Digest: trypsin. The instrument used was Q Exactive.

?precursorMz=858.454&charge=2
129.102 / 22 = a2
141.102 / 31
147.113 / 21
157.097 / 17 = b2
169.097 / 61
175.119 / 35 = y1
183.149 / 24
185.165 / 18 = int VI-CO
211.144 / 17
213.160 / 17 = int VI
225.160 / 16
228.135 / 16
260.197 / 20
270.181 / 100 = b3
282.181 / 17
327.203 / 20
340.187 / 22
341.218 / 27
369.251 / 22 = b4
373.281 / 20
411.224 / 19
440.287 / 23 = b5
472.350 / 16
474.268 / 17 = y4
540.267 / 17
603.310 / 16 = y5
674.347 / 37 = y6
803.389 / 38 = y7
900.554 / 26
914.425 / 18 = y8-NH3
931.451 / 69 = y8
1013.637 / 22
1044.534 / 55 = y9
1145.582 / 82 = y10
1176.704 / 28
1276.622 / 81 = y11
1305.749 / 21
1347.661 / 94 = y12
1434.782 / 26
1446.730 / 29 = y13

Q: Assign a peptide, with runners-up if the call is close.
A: GVIVAMTLQEAEEAVR
How sure: confident
Likely co-fragmented peptide: APIEEYLNSNIVLLK (2+, m/z 858.48): y1 147.11, b2 169.10, y2 260.20, b3 282.18, y3 373.28, b4 411.22, y4 472.35, b5 540.27, y8 900.55, y9 1013.64, y10 1176.70, y11 1305.75, y12 1434.78